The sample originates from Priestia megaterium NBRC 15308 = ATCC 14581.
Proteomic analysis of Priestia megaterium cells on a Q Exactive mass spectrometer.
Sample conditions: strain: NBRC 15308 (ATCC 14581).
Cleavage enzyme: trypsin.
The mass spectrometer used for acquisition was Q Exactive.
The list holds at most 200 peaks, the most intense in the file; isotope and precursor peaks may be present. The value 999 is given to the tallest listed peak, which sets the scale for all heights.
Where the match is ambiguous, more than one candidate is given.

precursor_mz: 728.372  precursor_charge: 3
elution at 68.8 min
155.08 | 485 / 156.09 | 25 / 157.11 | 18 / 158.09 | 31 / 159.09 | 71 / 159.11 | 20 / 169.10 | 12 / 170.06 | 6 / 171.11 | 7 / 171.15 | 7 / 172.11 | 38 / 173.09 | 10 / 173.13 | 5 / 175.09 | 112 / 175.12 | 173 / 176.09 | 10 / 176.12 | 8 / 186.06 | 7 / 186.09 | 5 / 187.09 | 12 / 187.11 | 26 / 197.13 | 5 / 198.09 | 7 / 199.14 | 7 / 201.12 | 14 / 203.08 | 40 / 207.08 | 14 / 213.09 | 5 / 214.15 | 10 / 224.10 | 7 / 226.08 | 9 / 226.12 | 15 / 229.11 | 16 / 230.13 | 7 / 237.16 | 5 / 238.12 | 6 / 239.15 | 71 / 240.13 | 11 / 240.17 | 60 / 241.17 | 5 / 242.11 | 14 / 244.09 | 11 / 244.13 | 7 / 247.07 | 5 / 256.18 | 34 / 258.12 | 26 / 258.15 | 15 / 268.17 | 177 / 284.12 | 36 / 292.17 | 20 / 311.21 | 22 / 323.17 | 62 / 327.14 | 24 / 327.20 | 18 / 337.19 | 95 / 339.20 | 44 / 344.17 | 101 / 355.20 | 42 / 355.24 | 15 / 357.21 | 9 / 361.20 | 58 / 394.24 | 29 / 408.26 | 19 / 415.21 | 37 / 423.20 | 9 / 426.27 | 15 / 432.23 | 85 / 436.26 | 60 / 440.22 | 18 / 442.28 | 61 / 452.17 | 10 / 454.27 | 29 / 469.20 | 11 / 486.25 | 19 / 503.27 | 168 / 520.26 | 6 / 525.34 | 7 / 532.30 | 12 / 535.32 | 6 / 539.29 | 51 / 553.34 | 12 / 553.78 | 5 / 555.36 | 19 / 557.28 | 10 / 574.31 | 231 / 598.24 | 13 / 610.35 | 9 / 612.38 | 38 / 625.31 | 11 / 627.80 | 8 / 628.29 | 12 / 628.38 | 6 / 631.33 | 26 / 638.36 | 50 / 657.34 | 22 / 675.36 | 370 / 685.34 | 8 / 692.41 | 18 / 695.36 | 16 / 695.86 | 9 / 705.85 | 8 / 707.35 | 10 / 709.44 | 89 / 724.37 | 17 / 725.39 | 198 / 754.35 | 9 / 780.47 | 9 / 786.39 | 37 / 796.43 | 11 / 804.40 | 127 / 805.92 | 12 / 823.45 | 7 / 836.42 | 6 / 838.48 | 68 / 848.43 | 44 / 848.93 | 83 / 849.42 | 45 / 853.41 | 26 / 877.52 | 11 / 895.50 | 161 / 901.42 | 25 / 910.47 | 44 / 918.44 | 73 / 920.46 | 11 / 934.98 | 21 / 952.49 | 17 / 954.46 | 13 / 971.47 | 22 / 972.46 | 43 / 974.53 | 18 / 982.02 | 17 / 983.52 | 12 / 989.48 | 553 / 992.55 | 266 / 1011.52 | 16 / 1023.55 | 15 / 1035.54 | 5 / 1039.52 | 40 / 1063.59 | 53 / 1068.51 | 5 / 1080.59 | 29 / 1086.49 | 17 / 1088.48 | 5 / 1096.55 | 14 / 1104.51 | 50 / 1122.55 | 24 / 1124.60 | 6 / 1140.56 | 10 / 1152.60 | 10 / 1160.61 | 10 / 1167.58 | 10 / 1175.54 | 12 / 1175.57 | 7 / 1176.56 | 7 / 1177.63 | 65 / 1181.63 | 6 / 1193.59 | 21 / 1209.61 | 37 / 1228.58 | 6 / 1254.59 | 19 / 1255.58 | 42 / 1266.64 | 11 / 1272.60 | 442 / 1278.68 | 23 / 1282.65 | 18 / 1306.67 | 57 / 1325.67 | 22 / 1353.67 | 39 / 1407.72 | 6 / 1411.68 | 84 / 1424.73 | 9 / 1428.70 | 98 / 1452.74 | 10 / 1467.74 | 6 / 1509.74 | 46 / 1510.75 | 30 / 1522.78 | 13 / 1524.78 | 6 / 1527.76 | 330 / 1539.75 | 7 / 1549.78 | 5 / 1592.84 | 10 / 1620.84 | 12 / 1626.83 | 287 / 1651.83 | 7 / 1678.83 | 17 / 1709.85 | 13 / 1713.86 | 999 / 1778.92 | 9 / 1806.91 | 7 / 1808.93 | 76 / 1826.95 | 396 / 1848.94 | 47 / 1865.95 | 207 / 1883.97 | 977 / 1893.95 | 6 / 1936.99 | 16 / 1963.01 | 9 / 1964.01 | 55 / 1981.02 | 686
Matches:
  AMPGLSVVRPADANETAAAWR (almost certain)
PTMs: none | Monoisotopic mass: 2182.0953 Da | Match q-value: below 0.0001 | Protein match: Transketolase (tkt, A0A0B6ALW7) | Location: 485-505 | Precursor neutral mass: 2182.094 Da | Order taken from the database: A1-M2
Fragment ions: y1 175.12, y2 361.20, y3 432.23, y4 503.27, y5 574.31, y6 675.36, y7 804.40, y8 918.44, y9 989.48, y10 1104.51, y11 1175.54, y12 1272.60, y13 1428.70, y14 1527.76, y15 1626.83, y16 1713.86, y17 1826.95, y18 1883.97, y19 1981.02, b2 203.08, y1-H2O 157.11, y1-NH3 158.09, y2-NH3 344.17, y3-NH3 415.21, y4-NH3 486.25, y6-H2O 657.34, y7-H2O 786.39, y8-NH3 901.42, y9-H2O 971.47, y9-NH3 972.46, y10-H2O 1086.49, y12-H2O 1254.59, y12-NH3 1255.58, y12-H2O^2 627.80, y12-NH3^2 628.29, y13-NH3 1411.68, y13-H2O^2 705.85, y14-H2O 1509.74, y16-H2O^2 848.43, y16-NH3^2 848.93, y17-H2O 1808.93, y18-H2O 1865.95, y19-H2O 1963.01, y19-NH3 1964.01, y19-H2O^2 982.02, a2 175.09, internal PG 155.08, internal SV-CO 159.11, internal PA 169.10, internal GL 171.11, internal VV-CO 171.15, internal TA 173.09, internal LS-CO 173.13, internal AN 186.09, internal SV 187.11, internal VV 199.14, internal LS 201.12, internal NE-H2O 226.08, internal TAA-H2O 226.12, internal AW-CO 230.13, internal GLS-H2O 240.13, internal NE 244.09, internal TAA 244.13, internal VR 256.18, internal AW 258.12, internal GLS 258.15, internal PGL 268.17, internal PAD 284.12, internal PGLS 355.20, internal VVR 355.24, internal GLSV 357.21, internal RPAD 440.22, internal SVVR 442.28, internal PGLSV 454.27, internal PADAN 469.20, internal PGLSVV 553.34, immonium W 159.09, internal PG 13C 156.09, a2 13C 176.09, y1 13C 176.12, y14-H2O 13C 1510.75